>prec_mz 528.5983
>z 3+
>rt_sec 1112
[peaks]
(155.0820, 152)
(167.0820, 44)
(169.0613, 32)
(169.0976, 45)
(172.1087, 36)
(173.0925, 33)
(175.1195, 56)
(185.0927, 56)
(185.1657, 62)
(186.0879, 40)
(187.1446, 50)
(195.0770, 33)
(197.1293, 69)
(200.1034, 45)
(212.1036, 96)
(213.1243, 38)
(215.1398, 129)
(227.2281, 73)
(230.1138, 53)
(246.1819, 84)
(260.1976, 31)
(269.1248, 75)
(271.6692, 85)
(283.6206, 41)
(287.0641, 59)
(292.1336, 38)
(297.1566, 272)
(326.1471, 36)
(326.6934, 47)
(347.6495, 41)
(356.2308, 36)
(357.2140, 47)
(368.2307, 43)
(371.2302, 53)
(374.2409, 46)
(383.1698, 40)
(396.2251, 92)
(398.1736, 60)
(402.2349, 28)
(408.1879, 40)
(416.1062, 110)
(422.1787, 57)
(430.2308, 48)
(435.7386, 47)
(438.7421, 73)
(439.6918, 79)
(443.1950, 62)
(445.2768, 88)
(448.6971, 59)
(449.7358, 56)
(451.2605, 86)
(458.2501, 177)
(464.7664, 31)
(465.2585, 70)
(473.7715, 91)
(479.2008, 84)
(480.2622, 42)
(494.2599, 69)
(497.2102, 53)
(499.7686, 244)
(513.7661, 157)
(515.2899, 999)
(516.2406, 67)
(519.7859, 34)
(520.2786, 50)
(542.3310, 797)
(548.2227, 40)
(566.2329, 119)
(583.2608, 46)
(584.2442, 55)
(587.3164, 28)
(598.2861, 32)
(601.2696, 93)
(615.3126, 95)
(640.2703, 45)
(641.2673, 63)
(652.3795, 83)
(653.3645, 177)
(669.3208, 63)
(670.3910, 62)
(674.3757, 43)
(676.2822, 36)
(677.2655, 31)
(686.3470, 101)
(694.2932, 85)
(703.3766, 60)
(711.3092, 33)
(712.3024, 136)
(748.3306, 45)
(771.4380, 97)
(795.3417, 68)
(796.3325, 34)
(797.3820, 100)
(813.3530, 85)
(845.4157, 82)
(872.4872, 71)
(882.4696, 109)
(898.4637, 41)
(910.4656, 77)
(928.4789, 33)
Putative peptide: GPGGGGGGSQTTQPAQVK (secure)
Formula: C64H106N22O25; Precursor error: +2.0 ppm; Intensity explained: 36%; Bond coverage: 14 of 17; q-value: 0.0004; Protein match: Probable ATP-dependent RNA helicase DDX6 (ddx6, A0AC58HUN9); Taxon: Danio rerio; Stretches of unproven order: G1-P2, V17-K18
Matched peaks: b2 155.0820 | b3 212.1036 | y2 246.1819 | b4 269.1248 | y5(2+) 271.6692 | internal QPA 297.1566 | b5 326.1471 | y3-H2O 356.2308 | y3-NH3 357.2140 | y3 374.2409 | b6 383.1698 | internal PAQV 396.2251 | b7-H2O 422.1787 | y4 445.2768 | b8-H2O 479.2008 | b8 497.2102 | y5 542.3310 | b9-H2O 566.2329 | b9 584.2442 | y6-NH3 653.3645 | y6 670.3910 | b10-H2O 694.2932 | b10 712.3024 | y7 771.4380 | b11-H2O 795.3417 | b11 813.3530 | y8 872.4872

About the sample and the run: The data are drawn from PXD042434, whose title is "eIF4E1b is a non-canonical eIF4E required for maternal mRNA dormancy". Taxon: Danio rerio. Digestion of the proteins employed trypsin. Fragment ions were generated by HCD.